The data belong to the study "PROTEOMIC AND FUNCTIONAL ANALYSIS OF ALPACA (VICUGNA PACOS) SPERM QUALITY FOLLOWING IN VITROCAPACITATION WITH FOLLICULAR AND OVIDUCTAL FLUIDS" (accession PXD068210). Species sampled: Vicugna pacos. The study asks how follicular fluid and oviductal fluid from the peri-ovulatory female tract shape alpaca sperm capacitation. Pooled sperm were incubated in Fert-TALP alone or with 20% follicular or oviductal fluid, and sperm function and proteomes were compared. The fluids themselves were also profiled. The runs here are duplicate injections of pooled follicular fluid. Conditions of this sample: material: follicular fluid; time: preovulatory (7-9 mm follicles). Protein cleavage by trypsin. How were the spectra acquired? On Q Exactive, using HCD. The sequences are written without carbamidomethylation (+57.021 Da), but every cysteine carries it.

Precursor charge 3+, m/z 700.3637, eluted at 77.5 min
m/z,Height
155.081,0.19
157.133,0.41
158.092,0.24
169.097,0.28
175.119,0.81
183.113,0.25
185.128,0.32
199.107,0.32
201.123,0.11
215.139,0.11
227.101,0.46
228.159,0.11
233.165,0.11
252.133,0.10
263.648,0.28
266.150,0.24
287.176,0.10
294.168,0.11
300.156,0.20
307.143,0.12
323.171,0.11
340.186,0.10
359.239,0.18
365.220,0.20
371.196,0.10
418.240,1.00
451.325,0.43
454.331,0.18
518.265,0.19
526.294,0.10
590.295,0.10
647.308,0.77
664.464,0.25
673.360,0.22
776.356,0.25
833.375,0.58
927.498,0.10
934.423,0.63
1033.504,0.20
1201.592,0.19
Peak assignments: 175.119 is y1, 418.240 is y4, 590.295 is y6, 647.308 is y7, 776.356 is y8, 833.375 is y9, 934.423 is y10, 1033.504 is y11, 1201.592 is y13, 185.128 is b2, 158.092 is y1-NH3, 157.133 is a2, 155.081 is internal-GP, 169.097 is internal-PA, 183.113 is internal-VT-H2O, 201.123 is internal-VT, 252.133 is internal-GPP, 266.150 is internal-PPA, 300.156 is internal-LDA, 323.171 is internal-GPPA, 365.220 is internal-LGPP
Suggested sequence: ALFLDALGPPAVTGEGGDSGVR, 0.90
Modified residues: none | Elemental formula: C92H147N25O31 | Monoisotopic mass: 2098.0695 Da | Bonds covered: 10 of 21 | Protein: Inhibin alpha chain (INHA, A0A6I9ICS2) | Location: 34-55 | Species: Vicugna pacos